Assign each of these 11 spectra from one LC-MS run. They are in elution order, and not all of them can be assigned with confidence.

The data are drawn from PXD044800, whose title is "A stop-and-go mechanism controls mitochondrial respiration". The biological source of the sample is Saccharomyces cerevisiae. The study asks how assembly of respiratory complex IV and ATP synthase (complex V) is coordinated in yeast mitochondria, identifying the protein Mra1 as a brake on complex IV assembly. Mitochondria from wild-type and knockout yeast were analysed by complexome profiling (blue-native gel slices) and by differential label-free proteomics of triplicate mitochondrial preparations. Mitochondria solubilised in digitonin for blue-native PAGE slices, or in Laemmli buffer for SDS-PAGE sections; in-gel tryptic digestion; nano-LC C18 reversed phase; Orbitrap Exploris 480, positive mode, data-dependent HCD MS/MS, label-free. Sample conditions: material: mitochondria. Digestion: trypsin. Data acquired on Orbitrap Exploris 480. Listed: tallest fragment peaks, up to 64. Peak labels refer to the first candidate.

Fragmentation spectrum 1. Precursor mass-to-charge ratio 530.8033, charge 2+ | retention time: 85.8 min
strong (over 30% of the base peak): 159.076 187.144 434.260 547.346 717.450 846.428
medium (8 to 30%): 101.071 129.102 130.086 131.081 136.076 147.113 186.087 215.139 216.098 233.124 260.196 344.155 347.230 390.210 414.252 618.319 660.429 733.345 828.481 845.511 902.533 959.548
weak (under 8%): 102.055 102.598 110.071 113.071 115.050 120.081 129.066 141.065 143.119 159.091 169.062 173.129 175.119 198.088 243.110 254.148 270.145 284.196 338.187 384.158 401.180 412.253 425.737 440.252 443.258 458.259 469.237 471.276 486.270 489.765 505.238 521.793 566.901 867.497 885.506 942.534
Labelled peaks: 101.07 imm Q, 115.05 internal GG, 129.10 y(1)-H2O, 130.09 y(1)-NH3, 131.08 a(2), 141.07 b(2)-H2O, 147.11 y(1), 159.08 b(2), 186.09 internal GQ, 198.09 b(3)-H2O, 216.10 b(3), 243.11 internal GGQ, 260.20 y(2), 284.20 internal GIL, 344.16 b(4), 347.23 y(3), 401.18 b(5), 412.25 internal QGIL, 414.25 y(8)-H2O 2+, 434.26 y(4), 443.26 y(9)-NH3 2+, 471.28 y(10)-H2O 2+, 521.79 precursor-H2O 2+, 547.35 y(5), 660.43 y(6), 717.45 y(7), 828.48 y(8)-NH3, 845.51 y(8), 885.51 y(9)-NH3, 902.53 y(9), 942.53 y(10)-NH3, 959.55 y(10)
ID: TGGQGILSSLK, probability 99%
Monoisotopic mass: 1059.5924 Da | Explained intensity: 64% | Bond coverage: 10 of 10 | Protein: Mitochondrial metal transporter 2 (MMT2, Q08970) | Protein positions: 338-348 | Order not shown by the fragments: none

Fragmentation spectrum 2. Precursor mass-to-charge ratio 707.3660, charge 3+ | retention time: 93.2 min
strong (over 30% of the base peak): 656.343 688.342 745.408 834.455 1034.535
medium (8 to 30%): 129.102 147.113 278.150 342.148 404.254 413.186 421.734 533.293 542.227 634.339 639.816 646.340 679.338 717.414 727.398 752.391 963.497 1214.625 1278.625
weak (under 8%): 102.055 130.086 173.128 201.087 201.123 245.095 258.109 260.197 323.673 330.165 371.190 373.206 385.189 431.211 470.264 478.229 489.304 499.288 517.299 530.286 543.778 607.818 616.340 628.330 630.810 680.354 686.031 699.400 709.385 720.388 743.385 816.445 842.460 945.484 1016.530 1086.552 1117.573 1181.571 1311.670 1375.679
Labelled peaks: 102.06 imm E, 129.10 y(1)-H2O, 130.09 y(1)-NH3, 147.11 y(1), 260.20 y(2), 373.21 y(7) 2+, 421.73 b(8) 2+, 630.81 y(11)-H2O 2+, 639.82 y(11) 2+, 679.34 b(12)-H2O 2+, 688.34 b(12) 2+, 727.40 y(7)-H2O, 743.39 y(13)-H2O 2+, 745.41 y(7), 752.39 y(13) 2+, 842.46 b(8), 1278.63 y(11), 1375.68 b(12)
ID: MSAQKAPKWYPSEDVAALK, probability 80%; none of these, probability 20%

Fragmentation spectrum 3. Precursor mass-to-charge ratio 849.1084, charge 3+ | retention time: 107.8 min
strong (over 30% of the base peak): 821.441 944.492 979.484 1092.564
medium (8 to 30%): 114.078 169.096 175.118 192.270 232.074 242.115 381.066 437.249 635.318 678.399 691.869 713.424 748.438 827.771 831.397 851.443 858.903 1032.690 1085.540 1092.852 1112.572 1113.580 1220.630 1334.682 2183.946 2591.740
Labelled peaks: 169.10 internal PA, 175.12 y(1), 232.07 b(2), 437.25 y(3), 678.40 y(5), 691.87 b(14) 2+, 831.40 b(8), 944.49 b(9), 979.48 y(8), 1092.56 y(9), 1112.57 b(11), 1113.58 b(11) iso1, 1220.63 y(11), 1334.68 y(12)
ID: AC[+57.0215]TLAAKDIPAVNGAIEGDQIVYR, probability 99%
Monoisotopic mass: 2544.3006 Da | Explained intensity: 62% | Bond coverage: 12 of 23 | Protein: Dihydrolipoyllysine-residue succinyltransferase component of 2-oxoglutarate dehydrogenase complex, mitochondrial (KGD2, P19262) | Protein positions: 300-323 | Order not shown by the fragments: A1-C2, T3-D8, P10-A11, E17-D19, Q20-I21, V22-Y23

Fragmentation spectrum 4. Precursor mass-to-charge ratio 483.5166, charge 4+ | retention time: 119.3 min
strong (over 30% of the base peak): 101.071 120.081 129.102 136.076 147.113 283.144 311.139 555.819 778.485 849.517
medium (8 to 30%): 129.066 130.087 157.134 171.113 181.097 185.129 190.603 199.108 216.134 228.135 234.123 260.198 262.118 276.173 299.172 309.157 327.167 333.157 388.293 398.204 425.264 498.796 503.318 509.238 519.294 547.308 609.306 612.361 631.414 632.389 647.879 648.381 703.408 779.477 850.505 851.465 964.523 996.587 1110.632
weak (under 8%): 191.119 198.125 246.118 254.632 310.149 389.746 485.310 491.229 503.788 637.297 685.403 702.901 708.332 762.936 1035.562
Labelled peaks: 101.07 imm Q, 120.08 imm F, 129.10 y(1)-H2O, 130.09 y(1)-NH3, 136.08 imm Y, 147.11 y(1), 157.13 internal AL-CO, 171.11 internal PT-CO, 181.10 internal PT-H2O, 185.13 internal AL, 199.11 internal PT, 228.14 internal LN, 234.12 internal NF-CO, 260.20 y(2), 262.12 internal NF, 276.17 internal FK, 283.14 a(2), 299.17 internal ALN, 309.16 internal PTQ-H2O, 311.14 b(2), 327.17 internal PTQ, 333.16 internal NFA, 388.29 y(3), 389.75 y(6) 2+, 398.20 internal PTQA, 425.26 y(7) 2+, 485.31 y(4)-H2O, 491.23 b(4)-H2O, 498.80 y(8) 2+, 503.32 y(4), 509.24 b(4), 519.29 internal FKDK, 547.31 y(9)-NH3 2+, 555.82 y(9) 2+, 609.31 a(5), 612.36 y(10) 2+, 631.41 y(5), 637.30 b(5), 647.88 y(11) 2+, 648.38 y(11) 2+ iso1, 702.90 y(12)-H2O 2+, 708.33 b(6), 778.49 y(6), 849.52 y(7), 996.59 y(8), 1110.63 y(9)
ID: YFPTQALNFAFKDKIK, probability 99%
Monoisotopic mass: 1930.0353 Da | Explained intensity: 84% | Bond coverage: 13 of 15 | Order not shown by the fragments: Y1-F2, P3-T4

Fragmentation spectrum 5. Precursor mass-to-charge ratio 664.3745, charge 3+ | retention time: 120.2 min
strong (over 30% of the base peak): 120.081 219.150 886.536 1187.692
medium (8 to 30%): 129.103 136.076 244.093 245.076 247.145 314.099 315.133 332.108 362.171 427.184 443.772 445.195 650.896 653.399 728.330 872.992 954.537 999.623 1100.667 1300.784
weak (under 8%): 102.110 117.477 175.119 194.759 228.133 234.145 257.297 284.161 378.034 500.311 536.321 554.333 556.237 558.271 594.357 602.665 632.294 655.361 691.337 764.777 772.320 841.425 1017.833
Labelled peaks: 120.08 imm F, 129.10 y(1)-H2O, 219.15 a(2), 234.15 y(2), 245.08 internal DE, 247.15 b(2), 314.10 internal DES-H2O, 332.11 internal DES, 362.17 b(3), 443.77 y(9) 2+, 445.20 internal DESL, 500.31 y(10) 2+, 554.33 internal PAGKSL, 594.36 y(12) 2+, 650.90 y(13) 2+, 691.34 b(6), 872.99 y(17) 2+, 886.54 y(9), 999.62 y(10), 1100.67 y(11), 1187.69 y(12), 1300.78 y(13)
ID: FVDESLLSTLPAGKSLVSK, probability 90%
Monoisotopic mass: 1990.0987 Da | Explained intensity: 74% | Bond coverage: 8 of 18 | Protein: Cytochrome b-c1 complex subunit 2, mitochondrial (QCR2, P07257) | Protein positions: 200-218 | Order not shown by the fragments: F1-V2, E4-L6, P11-V17, S18-K19

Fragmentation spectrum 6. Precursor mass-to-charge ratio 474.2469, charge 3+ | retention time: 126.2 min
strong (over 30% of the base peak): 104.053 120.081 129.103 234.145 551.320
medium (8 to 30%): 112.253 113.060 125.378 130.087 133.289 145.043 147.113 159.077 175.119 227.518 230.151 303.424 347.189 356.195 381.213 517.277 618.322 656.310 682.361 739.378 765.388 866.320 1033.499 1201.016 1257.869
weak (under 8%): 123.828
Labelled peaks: 104.05 imm M, 120.08 imm F, 129.10 y(1)-H2O, 130.09 y(1)-NH3, 147.11 y(1), 159.08 b(2), 230.15 internal TK, 234.15 y(2), 381.21 y(3), 517.28 b(5)-H2O, 551.32 y(5), 682.36 y(6), 739.38 b(7)
ID: TGTKFGFMGLFSK, probability 99%
Monoisotopic mass: 1419.7221 Da | Explained intensity: 66% | Bond coverage: 6 of 12 | Protein: Dihydrolipoyllysine-residue succinyltransferase component of 2-oxoglutarate dehydrogenase complex, mitochondrial (KGD2, P19262) | Protein positions: 287-299 | Order not shown by the fragments: T1-G2, T3-F7, G9-L10

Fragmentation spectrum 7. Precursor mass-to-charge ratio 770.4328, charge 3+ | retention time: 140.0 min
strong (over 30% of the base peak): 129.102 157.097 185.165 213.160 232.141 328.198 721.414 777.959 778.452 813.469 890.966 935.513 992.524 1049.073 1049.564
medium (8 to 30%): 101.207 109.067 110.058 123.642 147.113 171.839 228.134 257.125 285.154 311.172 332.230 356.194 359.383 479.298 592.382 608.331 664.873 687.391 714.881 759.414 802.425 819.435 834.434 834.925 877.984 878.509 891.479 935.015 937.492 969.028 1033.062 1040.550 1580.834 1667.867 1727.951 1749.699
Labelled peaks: 185.17 a(2), 213.16 b(2), 232.14 y(2), 608.33 y(11) 2+, 664.87 y(12) 2+, 687.39 y(6), 721.41 y(13) 2+, 777.96 y(14) 2+, 802.43 y(7), 813.47 y(15) 2+, 877.98 y(16) 2+, 935.02 y(17) 2+, 935.51 y(17) 2+ iso1, 992.52 y(18) 2+, 1040.55 y(19)-NH3 2+, 1049.07 y(19) 2+
ID: VILDNEALLLNTVVDARIDGR, probability 99%
Monoisotopic mass: 2308.2751 Da | Explained intensity: 43% | Bond coverage: 12 of 20 | Protein: Prohibitin-2 (PHB2, P50085) | Protein positions: 288-308 | Order not shown by the fragments: V1-I2, N11-V14, A16-D19, G20-R21

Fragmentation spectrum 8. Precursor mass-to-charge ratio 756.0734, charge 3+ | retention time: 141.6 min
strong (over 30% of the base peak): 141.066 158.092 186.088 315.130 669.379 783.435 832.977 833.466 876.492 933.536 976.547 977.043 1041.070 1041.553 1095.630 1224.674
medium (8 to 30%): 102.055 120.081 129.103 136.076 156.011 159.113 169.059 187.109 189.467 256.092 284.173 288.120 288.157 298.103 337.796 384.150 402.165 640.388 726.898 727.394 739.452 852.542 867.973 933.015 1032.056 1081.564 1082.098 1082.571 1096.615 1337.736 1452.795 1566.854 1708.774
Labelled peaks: 102.06 imm E, 129.10 y(1)-H2O, 158.09 a(2), 159.11 internal SV-CO, 169.06 b(2)-NH3, 186.09 b(2), 187.11 internal SV, 284.17 y(2), 288.12 internal AES, 288.16 internal SLS, 298.10 b(3)-NH3, 315.13 b(3), 384.15 b(4)-H2O, 402.17 b(4), 640.39 y(5), 669.38 y(11) 2+, 726.90 y(12) 2+, 727.39 y(12) 2+ iso1, 739.45 y(6), 783.44 y(13) 2+, 832.98 y(14) 2+, 852.54 y(7), 867.97 y(15)-NH3 2+, 876.49 y(15) 2+, 933.02 y(16) 2+, 976.55 y(17) 2+, 977.04 y(17) 2+ iso1, 1032.06 y(18)-H2O 2+, 1041.07 y(18) 2+, 1095.63 y(9), 1224.67 y(10), 1337.74 y(11), 1452.80 y(12)
ID: NAESLSVLDIENEIVRLSHK, probability 99%
Monoisotopic mass: 2265.1965 Da | Explained intensity: 75% | Bond coverage: 14 of 19 | Protein: Dihydrolipoyllysine-residue succinyltransferase component of 2-oxoglutarate dehydrogenase complex, mitochondrial (KGD2, P19262) | Protein positions: 345-364 | Order not shown by the fragments: N1-A2, N12-E13, R16-S18, H19-K20

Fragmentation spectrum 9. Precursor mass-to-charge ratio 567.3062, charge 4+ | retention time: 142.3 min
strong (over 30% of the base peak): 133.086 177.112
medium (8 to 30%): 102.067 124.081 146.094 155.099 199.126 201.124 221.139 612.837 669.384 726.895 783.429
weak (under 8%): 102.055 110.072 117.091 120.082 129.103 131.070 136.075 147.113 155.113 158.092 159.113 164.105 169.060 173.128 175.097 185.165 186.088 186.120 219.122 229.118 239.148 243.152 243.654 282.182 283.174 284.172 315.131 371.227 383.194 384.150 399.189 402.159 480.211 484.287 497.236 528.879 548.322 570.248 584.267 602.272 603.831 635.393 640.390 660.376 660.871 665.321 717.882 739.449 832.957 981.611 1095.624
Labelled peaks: 102.06 imm E, 110.07 imm H, 129.10 y(1)-H2O, 147.11 y(1), 158.09 a(2), 169.06 b(2)-NH3, 186.09 b(2), 284.17 y(2), 315.13 b(3), 384.15 b(4)-H2O, 402.16 b(4), 484.29 y(4), 497.24 b(5)-H2O, 548.32 y(9) 2+, 584.27 b(6)-H2O, 602.27 b(6), 603.83 y(10)-H2O 2+, 612.84 y(10) 2+, 640.39 y(5), 660.38 y(11)-H2O 2+, 660.87 y(11)-NH3 2+, 669.38 y(11) 2+, 717.88 y(12)-H2O 2+, 726.90 y(12) 2+, 739.45 y(6), 783.43 y(13) 2+, 832.96 y(14) 2+, 1095.62 y(9)
ID: NAESLSVLDIENEIVRLSHK, probability 99%
Monoisotopic mass: 2265.1965 Da | Explained intensity: 32% | Bond coverage: 14 of 19 | Protein: Dihydrolipoyllysine-residue succinyltransferase component of 2-oxoglutarate dehydrogenase complex, mitochondrial (KGD2, P19262) | Protein positions: 345-364 | Order not shown by the fragments: N1-A2, L5-S6, N12-I14, L17-S18

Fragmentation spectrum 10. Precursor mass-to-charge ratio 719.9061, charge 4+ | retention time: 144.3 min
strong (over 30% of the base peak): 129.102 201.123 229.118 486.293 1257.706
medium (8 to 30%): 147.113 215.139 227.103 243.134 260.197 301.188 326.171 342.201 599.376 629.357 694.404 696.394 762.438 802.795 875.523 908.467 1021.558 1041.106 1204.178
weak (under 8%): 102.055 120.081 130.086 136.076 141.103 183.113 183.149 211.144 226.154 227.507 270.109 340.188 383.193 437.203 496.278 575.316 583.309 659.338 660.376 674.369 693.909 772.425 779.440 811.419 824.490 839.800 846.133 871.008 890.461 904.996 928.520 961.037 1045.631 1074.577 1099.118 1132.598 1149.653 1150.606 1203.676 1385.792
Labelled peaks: 102.06 imm E, 129.10 y(1)-H2O, 130.09 y(1)-NH3, 136.08 imm Y, 147.11 y(1), 183.15 internal PL-CO, 201.12 a(2), 211.14 internal PL, 215.14 internal IE-CO, 226.15 internal PK, 227.10 internal EP, 229.12 b(2), 243.13 internal IE, 260.20 y(2), 270.11 internal PDG, 326.17 internal PLD, 340.19 internal IEP, 342.20 b(3), 383.19 internal PDGL, 486.29 y(4), 496.28 internal PDGLI, 583.31 internal PKDIE, 599.38 y(5), 629.36 y(11) 2+, 659.34 internal PDGLIY, 694.40 y(18) 3+, 696.39 internal PKDIEI, 762.44 y(6), 802.80 y(21) 3+, 871.01 y(15) 2+, 875.52 y(7), 928.52 y(16) 2+, 1021.56 b(9), 1041.11 y(18) 2+, 1045.63 y(9), 1203.68 y(21) 2+, 1204.18 y(21) 2+ iso1, 1257.71 y(11), 1385.79 y(12)
ID: DLIEPLDPKDIEIKPDGLIYLPEIK, probability 99%
Monoisotopic mass: 2875.5834 Da | Explained intensity: 81% | Bond coverage: 15 of 24 | Protein: Mitochondrial genome maintenance protein MGM101 (MGM101, P32787) | Protein positions: 120-144 | Order not shown by the fragments: D1-L2, P5-D7, P8-K9, I11-I13, P15-D16, G17-L18, P22-E23

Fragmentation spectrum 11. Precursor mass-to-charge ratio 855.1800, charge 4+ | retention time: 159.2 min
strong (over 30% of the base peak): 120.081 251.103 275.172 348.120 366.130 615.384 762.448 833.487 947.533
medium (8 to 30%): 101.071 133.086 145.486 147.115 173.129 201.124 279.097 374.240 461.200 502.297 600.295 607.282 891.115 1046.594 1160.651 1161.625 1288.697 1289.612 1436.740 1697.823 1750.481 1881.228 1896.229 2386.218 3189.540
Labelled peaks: 101.07 imm Q, 120.08 imm F, 147.12 y(1), 201.12 y(2)-NH3, 251.10 a(2), 275.17 y(3), 279.10 b(2), 348.12 b(3)-H2O, 366.13 b(3), 374.24 y(4), 461.20 b(4)-H2O, 502.30 y(5), 607.28 b(6), 615.38 y(6), 762.45 y(7), 833.49 y(8), 947.53 y(9), 1046.59 y(10), 1160.65 y(11), 1288.70 y(12)
ID: DYSLGATLNNEQITTVDFFQNVNAFLQVGAK, probability 90%
Monoisotopic mass: 3416.6888 Da | Explained intensity: 73% | Bond coverage: 14 of 30 | Protein: Non-selective voltage-gated ion channel 1 (POR1, P04840) | Protein positions: 175-205 | Order not shown by the fragments: D1-Y2, L4-A6, T7-F19, G29-A30